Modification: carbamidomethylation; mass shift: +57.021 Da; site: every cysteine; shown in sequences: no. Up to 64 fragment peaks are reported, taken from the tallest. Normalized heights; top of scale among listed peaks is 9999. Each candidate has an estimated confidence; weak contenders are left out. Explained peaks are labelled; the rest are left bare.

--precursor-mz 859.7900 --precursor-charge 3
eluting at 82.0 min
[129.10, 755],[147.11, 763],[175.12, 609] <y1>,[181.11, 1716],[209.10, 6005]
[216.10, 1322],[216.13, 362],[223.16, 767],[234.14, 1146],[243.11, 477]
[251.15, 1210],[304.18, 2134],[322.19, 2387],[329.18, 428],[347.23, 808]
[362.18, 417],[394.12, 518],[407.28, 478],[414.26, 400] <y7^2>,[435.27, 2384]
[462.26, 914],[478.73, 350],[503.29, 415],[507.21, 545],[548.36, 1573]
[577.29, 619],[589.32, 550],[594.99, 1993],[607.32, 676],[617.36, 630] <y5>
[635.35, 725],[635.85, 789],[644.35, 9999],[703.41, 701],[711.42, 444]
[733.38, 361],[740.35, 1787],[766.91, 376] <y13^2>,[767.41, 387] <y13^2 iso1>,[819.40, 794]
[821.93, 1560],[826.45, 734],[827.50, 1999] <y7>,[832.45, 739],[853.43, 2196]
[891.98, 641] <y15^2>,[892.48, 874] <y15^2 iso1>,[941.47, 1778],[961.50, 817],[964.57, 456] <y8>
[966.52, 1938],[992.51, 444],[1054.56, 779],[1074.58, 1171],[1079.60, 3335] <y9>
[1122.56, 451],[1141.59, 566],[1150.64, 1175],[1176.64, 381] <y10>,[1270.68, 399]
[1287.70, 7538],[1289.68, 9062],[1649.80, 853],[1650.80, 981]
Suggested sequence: (+42.01)-YMMAKKHLEINPDHPIVETLR - probable
Calculated mass: 2576.3243 Da; Protein: Heat shock protein HSP 90-beta (HSP90AB1, P08238); Protein positions: 619-639; Observed mass: 2576.348 Da

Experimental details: This one is from Homo sapiens. Ions fragmented via HCD.